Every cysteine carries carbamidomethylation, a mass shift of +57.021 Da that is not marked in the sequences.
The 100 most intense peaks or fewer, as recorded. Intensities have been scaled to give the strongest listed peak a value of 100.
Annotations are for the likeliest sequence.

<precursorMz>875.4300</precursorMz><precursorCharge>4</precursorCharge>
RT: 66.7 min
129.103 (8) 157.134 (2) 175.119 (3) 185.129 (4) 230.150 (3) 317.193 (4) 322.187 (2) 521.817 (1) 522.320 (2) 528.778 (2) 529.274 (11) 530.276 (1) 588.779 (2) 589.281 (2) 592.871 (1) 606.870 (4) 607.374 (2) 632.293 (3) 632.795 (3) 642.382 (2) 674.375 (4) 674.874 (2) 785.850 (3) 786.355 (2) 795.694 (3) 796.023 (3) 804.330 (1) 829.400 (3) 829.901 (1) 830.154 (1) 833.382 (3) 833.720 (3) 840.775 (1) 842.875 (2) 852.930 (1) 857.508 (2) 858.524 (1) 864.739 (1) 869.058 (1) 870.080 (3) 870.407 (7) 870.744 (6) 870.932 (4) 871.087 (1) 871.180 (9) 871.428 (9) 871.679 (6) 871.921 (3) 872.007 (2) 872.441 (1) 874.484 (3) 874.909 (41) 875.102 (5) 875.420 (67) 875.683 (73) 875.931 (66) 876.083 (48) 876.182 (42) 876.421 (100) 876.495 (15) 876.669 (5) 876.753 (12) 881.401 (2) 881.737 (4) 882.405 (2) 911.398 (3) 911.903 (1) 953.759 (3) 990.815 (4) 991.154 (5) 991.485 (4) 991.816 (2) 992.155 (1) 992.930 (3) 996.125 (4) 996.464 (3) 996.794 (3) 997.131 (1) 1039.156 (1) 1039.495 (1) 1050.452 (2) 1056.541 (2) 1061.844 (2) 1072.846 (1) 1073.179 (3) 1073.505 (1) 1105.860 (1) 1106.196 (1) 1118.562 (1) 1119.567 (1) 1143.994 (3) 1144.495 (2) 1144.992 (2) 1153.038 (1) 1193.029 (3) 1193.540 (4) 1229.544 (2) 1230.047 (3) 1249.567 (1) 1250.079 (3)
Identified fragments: 175.119 is y1, 317.193 is y3, 529.274 is y5, 804.330 is y7, 588.779 is y10^2+, 632.293 is y11^2+, 1143.994 is y20^2+, 881.401 is y24^3+, 996.125 is y27^3+, 829.400 is y30^4+, 185.129 is b2, 857.508 is b8, 521.817 is b10^2+, 606.870 is b12^2+, 852.930 is b16^2+, 1118.562 is b21^2+, 990.815 is b27^3+, 157.134 is a2, 870.932 is precursor-H2O^4+, 871.180 is precursor-NH3^4+, 530.276 is y5 isotope, 589.281 is y10^2+ isotope, 607.374 is b12^2+ isotope, 632.795 is y11^2+ isotope, 871.428 is precursor-NH3^4+ isotope, 871.679 is precursor-NH3^4+ 2nd isotope, 881.737 is y24^3+ isotope, 991.154 is b27^3+ isotope, 991.485 is b27^3+ 2nd isotope, 991.816 is b27^3+ 3rd isotope, 996.464 is y27^3+ isotope, 996.794 is y27^3+ 2nd isotope, 997.131 is y27^3+ 3rd isotope, 1144.495 is y20^2+ isotope, 1144.992 is y20^2+ 2nd isotope
Rank 1: ALVTKKTN(deam)GKGISCMNTTLSESPFKCDPDAAR 99%
Mods: deamidation on N8
Chemical formula: C146H244N42O51S3
Precursor error: -1.3 ppm
Backbone bonds with an ion: 12 of 31
Protein: Inorganic pyrophosphatase (PPA1, Q15181)
Organism: Homo sapiens
Observed mass: 3497.691 Da
Order not fixed by the main ion series: A1-L2, V3-K5, K6-N8, G9-K10, G11-I12, S13-N16, T17-E21, P23-K25, C26-D27, P28-D29

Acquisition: Sample species: Homo sapiens. Conditions of this sample: strain: K562; material: cytoplasmic fraction; extract: total protein; method: nanoLC-MS/MS Q Exactive Plus, data-dependent; fraction: unfractionated. enzyme=trypsin. Fragmentation type: HCD.